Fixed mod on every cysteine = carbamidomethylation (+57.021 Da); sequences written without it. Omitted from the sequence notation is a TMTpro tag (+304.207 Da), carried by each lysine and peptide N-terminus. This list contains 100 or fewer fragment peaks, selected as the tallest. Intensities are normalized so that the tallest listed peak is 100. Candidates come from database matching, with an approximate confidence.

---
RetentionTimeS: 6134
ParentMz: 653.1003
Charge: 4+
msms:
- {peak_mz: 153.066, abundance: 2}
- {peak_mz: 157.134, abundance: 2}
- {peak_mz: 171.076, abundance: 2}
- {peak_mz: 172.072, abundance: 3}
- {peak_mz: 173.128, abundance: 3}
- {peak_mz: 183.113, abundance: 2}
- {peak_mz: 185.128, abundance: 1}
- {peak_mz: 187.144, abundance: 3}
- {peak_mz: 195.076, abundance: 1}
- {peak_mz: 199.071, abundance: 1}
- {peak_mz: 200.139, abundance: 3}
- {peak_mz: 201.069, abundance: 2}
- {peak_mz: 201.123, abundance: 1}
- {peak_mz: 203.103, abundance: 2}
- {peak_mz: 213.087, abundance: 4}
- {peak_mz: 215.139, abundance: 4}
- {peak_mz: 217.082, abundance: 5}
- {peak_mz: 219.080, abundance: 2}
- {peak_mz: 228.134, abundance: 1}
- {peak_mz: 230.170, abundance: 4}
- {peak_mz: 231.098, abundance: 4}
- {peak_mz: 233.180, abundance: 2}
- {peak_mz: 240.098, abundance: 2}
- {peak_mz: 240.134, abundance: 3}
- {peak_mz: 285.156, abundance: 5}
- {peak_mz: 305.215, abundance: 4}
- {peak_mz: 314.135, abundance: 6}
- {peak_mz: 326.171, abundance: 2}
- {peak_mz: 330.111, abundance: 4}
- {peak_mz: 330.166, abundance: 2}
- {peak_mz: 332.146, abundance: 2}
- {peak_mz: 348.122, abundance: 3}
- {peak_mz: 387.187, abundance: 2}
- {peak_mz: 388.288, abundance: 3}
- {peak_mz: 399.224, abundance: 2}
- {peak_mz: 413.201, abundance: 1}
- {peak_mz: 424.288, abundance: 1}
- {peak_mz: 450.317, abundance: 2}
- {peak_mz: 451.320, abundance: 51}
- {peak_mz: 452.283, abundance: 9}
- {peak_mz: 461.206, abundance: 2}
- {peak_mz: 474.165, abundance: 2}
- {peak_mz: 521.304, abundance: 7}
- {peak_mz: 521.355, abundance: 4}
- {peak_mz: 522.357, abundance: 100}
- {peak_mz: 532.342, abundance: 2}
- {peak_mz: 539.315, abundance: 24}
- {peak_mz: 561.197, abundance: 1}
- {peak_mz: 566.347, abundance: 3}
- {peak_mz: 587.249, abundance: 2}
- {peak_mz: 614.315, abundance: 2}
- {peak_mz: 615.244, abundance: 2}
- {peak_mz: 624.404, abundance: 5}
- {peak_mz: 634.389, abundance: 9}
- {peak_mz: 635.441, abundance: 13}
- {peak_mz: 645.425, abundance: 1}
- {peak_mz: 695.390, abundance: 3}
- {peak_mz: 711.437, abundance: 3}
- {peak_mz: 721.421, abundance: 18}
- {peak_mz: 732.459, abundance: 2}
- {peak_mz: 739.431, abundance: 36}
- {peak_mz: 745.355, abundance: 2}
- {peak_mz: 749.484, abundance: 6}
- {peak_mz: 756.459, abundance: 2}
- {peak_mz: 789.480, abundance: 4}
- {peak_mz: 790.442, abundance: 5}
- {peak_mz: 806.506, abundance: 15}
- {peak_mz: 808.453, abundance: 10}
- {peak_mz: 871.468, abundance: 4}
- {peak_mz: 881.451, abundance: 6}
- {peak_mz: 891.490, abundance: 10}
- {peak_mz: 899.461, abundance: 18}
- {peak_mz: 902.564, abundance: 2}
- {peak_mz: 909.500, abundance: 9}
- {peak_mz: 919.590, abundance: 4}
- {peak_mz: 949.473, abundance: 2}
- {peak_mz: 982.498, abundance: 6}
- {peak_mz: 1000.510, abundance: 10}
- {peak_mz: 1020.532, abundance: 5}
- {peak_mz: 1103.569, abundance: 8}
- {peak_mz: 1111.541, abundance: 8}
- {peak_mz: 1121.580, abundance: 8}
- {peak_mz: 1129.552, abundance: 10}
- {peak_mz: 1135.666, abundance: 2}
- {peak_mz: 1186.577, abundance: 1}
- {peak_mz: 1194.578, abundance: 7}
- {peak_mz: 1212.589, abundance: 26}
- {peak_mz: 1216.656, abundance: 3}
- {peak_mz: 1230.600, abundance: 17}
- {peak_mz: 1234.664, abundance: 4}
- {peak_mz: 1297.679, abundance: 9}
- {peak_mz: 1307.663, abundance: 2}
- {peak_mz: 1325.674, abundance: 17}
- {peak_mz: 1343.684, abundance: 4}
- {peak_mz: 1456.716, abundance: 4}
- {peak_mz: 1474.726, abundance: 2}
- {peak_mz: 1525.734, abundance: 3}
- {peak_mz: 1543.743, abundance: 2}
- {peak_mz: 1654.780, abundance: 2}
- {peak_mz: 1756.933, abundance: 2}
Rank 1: FSLSCTETLMSELGNIAK [99%]
Modifications: only the fixed ones; Molecular formula: C101[13C]14H191N23[15N]4O36S2; Monoisotopic mass: 2608.3738 Da; Precursor mass error: -0.6 ppm; Explained intensity: 79%; Bonds covered: 15 of 17; Source protein: Guanine deaminase (Gda, Q9WTT6); Location: 214-231; Protein's organism: Rattus norvegicus; Neutral mass: 2608.372 Da
Peak annotations:
y1 451.320
y2 522.357
y3 635.441
y4 749.484
y5 806.506
y6 919.590
y8 1135.666
b1 452.283
b2 539.315
b4 739.431
b5 899.461
b6 1000.510
b7 1129.552
b8 1230.600
b9 1343.684
b10 1474.726
y4-NH3 732.459
y5-NH3 789.480
y6-NH3 902.564
b2-H2O 521.304
b3-H2O 634.389
b4-H2O 721.421
b5-H2O 881.451
b6-H2O 982.498
b7-H2O 1111.541
b8-H2O 1212.589
b9-H2O 1325.674
b10-H2O 1456.716
b11-H2O 1543.743
a1 424.288
a3 624.404
a4 711.437
a5 871.468
int(IA-CO) 157.134
int(GN) 172.072
int(SL-CO) 173.128
int(SL-H2O) 183.113
int(IA) 185.128
int(TL-CO) 187.144
int(SE-H2O) 199.071
int(NI-CO) 200.139
int(MS-H2O) 201.069
int(SL) 201.123
int(TE-CO) 203.103
int(TE-H2O) 213.087
int(TL) 215.139
int(SE) 217.082
int(MS) 219.080
int(NI) 228.134
int(TE) 231.098
int(LGN) 285.156
int(TET-H2O) 314.135
int(MSE-H2O) 330.111
int(SEL) 330.166
int(TET) 332.146
int(MSE) 348.122
int(SELG) 387.187
int(LMSE) 461.206
cleaved tag 305.215

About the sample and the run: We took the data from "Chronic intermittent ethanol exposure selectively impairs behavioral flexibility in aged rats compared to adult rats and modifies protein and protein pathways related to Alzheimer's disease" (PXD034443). Biological source: Rattus norvegicus. Experimental condition: material: hippocampus; time: young adult (8 weeks old at start); tmt mix: ethanol gavage and water gavage rats; fraction: 12. Digestion protease: trypsin. MS used: Q Exactive HF.